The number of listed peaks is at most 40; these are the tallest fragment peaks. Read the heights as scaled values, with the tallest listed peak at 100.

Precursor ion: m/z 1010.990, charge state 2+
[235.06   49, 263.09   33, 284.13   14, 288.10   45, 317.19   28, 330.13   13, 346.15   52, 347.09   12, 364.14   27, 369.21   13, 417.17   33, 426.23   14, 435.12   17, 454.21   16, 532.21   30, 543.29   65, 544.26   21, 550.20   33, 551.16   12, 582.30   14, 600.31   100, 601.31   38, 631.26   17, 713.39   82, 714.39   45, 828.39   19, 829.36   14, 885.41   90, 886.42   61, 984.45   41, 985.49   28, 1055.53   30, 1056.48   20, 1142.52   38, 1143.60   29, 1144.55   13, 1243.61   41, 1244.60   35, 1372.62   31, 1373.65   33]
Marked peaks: 600.31: y6; 885.41: y9; 713.39: y7; 543.29: y5; 886.42: y9 13C; 346.15: b3-18; 235.06: a2; 714.39: y7 13C; 1243.61: y13; 984.45: y10; 601.31: y6 13C; 1142.52: y12; 1244.60: y13 13C; 417.17: b4-18; 263.09: b2; 550.20: b5; 1373.65: y14 13C; 1372.62: y14; 532.21: b5-18; 1055.53: y11; 1143.60: y12 13C; 317.19: y3; 985.49: y10 13C; 364.14: b3; 544.26: y5 13C; 1056.48: y11 13C; 828.39: y8; 435.12: b4; 631.26: b6-18; 582.30: y6-18; 551.16: b5 13C
Leading candidate: DFTADVETSAVGDLGPEGLK - 99%
PTMs: none
Elemental formula: C87H137N21O34
Theoretical neutral mass: 2019.9637 Da
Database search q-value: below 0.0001
Source protein: Hemolysin-type calcium-binding region (Tery_3467, Q10YW6)
Residues: 886-905
Precursor neutral mass: 2019.965 Da

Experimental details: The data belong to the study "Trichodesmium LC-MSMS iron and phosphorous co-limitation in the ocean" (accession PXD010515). Species of origin: Trichodesmium erythraeum IMS101. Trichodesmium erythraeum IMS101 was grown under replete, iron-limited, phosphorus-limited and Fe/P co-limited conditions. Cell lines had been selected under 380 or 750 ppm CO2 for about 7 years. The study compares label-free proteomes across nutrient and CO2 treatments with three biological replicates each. Sample details: strain: IMS101. Protease for the digest: trypsin. Note that the instrument was Orbitrap Fusion. Expect fragment mass errors of up to 0.5 m/z.